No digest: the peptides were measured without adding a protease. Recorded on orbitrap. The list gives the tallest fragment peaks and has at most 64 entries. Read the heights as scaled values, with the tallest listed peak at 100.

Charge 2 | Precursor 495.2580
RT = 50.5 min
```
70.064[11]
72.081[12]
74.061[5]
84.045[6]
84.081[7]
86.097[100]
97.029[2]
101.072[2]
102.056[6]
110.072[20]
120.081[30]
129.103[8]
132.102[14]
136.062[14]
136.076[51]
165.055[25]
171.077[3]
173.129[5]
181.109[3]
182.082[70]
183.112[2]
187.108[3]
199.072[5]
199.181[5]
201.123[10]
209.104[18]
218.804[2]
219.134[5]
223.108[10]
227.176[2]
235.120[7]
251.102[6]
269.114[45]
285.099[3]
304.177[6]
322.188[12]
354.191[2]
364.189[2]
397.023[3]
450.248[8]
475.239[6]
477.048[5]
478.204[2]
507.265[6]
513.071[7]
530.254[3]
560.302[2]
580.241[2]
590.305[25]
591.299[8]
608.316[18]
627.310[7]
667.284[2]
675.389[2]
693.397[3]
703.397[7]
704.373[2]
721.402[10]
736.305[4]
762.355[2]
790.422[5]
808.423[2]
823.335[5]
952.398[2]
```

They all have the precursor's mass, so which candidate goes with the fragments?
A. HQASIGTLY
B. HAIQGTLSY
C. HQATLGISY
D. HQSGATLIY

B - HAIQGTLSY. Ion matches (b and y): 2 for A, 9 for B, 5 for C and 2 for D.

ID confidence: 0.99
Ions assigned:
immonium T	74.061
immonium Q-NH3	84.045
immonium L/I	86.097
immonium Q	101.072
immonium H	110.072
immonium Y	136.076
internal-LS-CO	173.129
a2+	181.109
y1+	182.082
internal-LS-H2O	183.112
internal-LS	201.123
b2+	209.104
y2-H2O+	251.102
y2+	269.114
b3-H2O+	304.177
b3+	322.188
y3-H2O+	364.189
b4+	450.248
b5+	507.265
b6-H2O+	590.305
b6+	608.316
b7-H2O+	703.397
b7-NH3+	704.373
b7+	721.402
b8-H2O+	790.422
b8+	808.423